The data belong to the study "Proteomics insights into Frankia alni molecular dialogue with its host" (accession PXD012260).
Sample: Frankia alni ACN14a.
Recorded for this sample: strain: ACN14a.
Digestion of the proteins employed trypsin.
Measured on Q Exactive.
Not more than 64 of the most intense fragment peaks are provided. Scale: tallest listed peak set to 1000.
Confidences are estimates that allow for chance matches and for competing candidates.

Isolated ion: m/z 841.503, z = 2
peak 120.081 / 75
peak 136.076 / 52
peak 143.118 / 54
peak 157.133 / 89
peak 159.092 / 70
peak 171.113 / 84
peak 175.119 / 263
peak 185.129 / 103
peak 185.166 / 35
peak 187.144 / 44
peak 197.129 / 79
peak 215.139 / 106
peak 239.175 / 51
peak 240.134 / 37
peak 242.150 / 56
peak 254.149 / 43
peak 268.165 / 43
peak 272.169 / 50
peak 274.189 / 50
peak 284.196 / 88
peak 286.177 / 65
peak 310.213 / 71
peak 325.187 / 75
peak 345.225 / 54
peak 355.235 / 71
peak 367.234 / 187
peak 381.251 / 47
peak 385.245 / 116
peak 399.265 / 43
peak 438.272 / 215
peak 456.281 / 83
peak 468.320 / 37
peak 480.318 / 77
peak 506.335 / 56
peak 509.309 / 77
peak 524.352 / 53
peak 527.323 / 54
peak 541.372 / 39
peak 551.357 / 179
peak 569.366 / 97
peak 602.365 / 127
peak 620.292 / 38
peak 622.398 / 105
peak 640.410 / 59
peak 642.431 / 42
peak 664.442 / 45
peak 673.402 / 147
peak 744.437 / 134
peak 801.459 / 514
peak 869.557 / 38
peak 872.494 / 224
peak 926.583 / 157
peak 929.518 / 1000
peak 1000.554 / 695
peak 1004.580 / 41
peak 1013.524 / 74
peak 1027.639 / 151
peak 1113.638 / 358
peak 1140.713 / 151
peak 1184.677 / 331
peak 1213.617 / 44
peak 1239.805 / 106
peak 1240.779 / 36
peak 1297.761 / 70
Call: GLLTLALAGAGAAGTVAVR (0.99)
Formula: C74H132N22O22
Intensity explained: 70%
Bond coverage: 15 of 18
Protein: Uncharacterized protein (FRAAL6767, Q0RAZ8)
Species: Frankia alni
Order not shown by the fragments: G1-L2, G14-V16
Peak assignments: y1+ = 175.12, y2+ = 274.19, y3+ = 345.23, y6+ = 602.37, y7+ = 673.40, y8+ = 744.44, y9+ = 801.46, y10+ = 872.49, y11+ = 929.52, y12+ = 1000.55, y13+ = 1113.64, y14+ = 1184.68, y15+ = 1297.76, b2+ = 171.11, b3+ = 284.20, b4+ = 385.25, b6+ = 569.37, b4-H2O+ = 367.23, b5-H2O+ = 480.32, b6-H2O+ = 551.36, b7-H2O+ = 664.44, a2+ = 143.12, a6+ = 541.37, internal LA-CO = 157.13, internal LA = 185.13, internal LT-CO = 187.14, internal LT-H2O = 197.13, internal LT = 215.14, internal LAG = 242.15, internal TLA-H2O = 268.17, internal TLA = 286.18
Probably co-isolated: GEASVVLTGGGIGIALLR, charge 2, m/z 842.00; its peaks: y6+ = 642.43, y9+ = 869.56, y10+ = 926.58, y12+ = 1140.71